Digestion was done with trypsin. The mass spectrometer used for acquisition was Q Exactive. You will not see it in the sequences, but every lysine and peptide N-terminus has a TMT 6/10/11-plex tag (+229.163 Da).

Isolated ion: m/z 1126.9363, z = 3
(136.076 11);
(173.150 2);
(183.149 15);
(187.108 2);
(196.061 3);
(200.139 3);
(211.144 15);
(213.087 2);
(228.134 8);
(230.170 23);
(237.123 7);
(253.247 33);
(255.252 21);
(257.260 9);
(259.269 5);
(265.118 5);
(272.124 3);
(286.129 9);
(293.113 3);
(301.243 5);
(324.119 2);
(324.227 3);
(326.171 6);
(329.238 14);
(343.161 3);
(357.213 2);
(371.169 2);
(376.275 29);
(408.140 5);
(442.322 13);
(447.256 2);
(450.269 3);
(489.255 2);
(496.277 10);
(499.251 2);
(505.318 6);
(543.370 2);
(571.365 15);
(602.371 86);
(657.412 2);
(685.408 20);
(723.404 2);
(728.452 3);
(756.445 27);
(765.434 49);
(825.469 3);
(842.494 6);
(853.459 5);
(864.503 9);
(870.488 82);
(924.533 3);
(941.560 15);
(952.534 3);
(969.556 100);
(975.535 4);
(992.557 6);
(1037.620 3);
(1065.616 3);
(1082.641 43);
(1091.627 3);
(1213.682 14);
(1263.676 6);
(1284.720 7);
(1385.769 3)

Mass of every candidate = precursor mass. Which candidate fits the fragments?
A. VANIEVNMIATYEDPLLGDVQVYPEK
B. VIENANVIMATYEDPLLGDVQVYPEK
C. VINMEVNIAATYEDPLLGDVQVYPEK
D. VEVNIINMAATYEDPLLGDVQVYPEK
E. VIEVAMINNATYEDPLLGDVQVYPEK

Select B (VIENANVIMATYEDPLLGDVQVYPEK). b and y ions matched to peaks: 14 for A, 19 for B, 13 for C, 12 for D and 14 for E.

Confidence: very high, 99%
Assigned peaks: 376.275: y(1), 505.318: y(2), 602.371: y(3), 765.434: y(4), 864.503: y(5), 992.557: y(6), 1091.627: y(7), 1263.676: y(9), 329.238: b(1), 442.322: b(2), 571.365: b(3), 685.408: b(4), 756.445: b(5), 870.488: b(6), 969.556: b(7), 1082.641: b(8), 1213.682: b(9), 1284.720: b(10), 1385.769: b(11), 975.535: y(6)-NH3, 853.459: b(6)-NH3, 952.534: b(7)-NH3, 1065.616: b(8)-NH3, 301.243: a(1), 543.370: a(3), 657.412: a(4), 728.452: a(5), 842.494: a(6), 941.560: a(7), 183.149: int PL-CO, 200.139: int VQ-CO, 211.144: int PL, 213.087: int DP, 228.134: int VQ, 237.123: int TY-CO, 265.118: int TY, 272.124: int GDV, 293.113: int YE, 324.227: int PLL, 326.171: int DPL, 343.161: int DVQ, 408.140: int YED, 496.277: int PLLGD, 136.076: Imm-Y, 230.170: intact tag